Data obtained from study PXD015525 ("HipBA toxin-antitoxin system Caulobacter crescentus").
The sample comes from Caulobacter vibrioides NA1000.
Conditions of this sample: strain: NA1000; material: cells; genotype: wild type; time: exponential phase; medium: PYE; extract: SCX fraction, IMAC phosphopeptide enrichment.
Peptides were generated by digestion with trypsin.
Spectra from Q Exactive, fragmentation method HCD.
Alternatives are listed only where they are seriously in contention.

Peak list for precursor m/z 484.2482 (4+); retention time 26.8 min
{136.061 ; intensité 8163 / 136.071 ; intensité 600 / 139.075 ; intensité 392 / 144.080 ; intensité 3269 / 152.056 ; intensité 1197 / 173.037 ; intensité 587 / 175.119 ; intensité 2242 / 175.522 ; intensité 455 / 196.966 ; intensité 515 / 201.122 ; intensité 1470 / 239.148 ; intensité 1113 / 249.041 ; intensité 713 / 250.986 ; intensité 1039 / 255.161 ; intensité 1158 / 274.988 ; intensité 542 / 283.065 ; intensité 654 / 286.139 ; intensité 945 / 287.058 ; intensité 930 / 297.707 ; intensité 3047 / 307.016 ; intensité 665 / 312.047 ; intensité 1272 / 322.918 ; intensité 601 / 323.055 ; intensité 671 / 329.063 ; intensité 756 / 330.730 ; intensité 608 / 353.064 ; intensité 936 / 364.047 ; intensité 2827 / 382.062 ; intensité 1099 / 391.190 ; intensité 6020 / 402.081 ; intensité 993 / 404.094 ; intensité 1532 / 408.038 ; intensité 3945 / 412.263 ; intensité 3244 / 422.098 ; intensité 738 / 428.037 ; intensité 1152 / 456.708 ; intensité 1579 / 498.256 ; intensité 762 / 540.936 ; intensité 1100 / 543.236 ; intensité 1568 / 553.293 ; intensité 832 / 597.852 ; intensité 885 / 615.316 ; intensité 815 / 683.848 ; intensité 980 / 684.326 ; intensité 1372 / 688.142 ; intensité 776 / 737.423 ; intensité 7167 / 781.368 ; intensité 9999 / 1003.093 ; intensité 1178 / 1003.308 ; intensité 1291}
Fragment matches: 175.119 y1 | 498.256 y3 | 684.326 y5 | 781.368 y6 | 391.190 y6^2 | 456.708 y7^2 | 412.263 b4 | 255.161 b5^2 | 737.423 b7 | 239.148 b2-NH3 | 286.139 internal-DLG
Candidate: VRVGPLDLGDMPEGHWR, probability 99%
Elemental formula: C85H132N26O24S
Calculated monoisotopic mass: 1932.9629 Da
Precursor error: +0.4 ppm
Cleavages seen: 8 of 16
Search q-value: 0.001
Source protein: Dual-specificity RNA pseudouridine synthase RluF (CCNA_00898, A0A0H3C4W2)
Species: Caulobacter vibrioides
Measured neutral mass: 1932.964 Da
Stretches of unproven order: V1-G4, L6-D7, L8-D10, E13-G14, H15-W16